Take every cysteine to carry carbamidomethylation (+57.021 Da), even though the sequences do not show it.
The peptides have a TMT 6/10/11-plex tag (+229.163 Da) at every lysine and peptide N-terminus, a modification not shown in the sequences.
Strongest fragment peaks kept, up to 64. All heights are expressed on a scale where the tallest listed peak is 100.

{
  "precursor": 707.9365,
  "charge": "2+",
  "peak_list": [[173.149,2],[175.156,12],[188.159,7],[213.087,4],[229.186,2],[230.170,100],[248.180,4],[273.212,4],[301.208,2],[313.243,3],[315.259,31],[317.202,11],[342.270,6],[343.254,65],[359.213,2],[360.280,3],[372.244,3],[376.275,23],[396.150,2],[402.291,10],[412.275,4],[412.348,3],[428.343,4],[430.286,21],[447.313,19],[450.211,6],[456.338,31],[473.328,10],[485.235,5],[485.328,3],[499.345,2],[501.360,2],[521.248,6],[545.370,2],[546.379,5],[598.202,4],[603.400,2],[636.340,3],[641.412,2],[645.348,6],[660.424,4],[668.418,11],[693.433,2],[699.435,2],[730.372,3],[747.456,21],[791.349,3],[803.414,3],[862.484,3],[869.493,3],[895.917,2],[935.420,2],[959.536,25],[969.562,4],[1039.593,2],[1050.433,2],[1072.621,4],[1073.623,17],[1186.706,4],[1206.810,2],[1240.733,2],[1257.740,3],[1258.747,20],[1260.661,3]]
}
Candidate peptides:
* ILPDSGGVAK: 99%
Calculated mass: 1413.8597 Da
Precursor mass error: -0.9 ppm
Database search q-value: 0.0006
Organism: Mus musculus
Measured neutral mass: 1413.858 Da
Residues whose order the peaks leave open: none
Ion assignments: 376.28 -> y(1)+ | 447.31 -> y(2)+ | 546.38 -> y(3)+ | 603.40 -> y(4)+ | 660.42 -> y(5)+ | 747.46 -> y(6)+ | 862.48 -> y(7)+ | 959.54 -> y(8)+ | 1072.62 -> y(9)+ | 343.25 -> b(1)+ | 456.34 -> b(2)+ | 668.42 -> b(4)+ | 869.49 -> b(7)+ | 1039.59 -> b(9)+ | 430.29 -> y(2)-NH3+ | 315.26 -> a(1)+ | 428.34 -> a(2)+ | 213.09 -> int. PD | 230.17 -> cleaved tag

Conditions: Sample origin: Mus musculus. Organ cryosections UV-crosslinked (254 nm) or not, lysed, poly(A) RNPs captured on LNA2.T beads and RNase-eluted; SP3 digestion, TMT10plex labelling, high-pH fractionation; nano-LC C18 on Orbitrap Fusion Lumos, positive DDA. The sample: strain: C57BL/6J; genotype: wild type. The sample was digested using trypsin. Acquired on Orbitrap Fusion Lumos.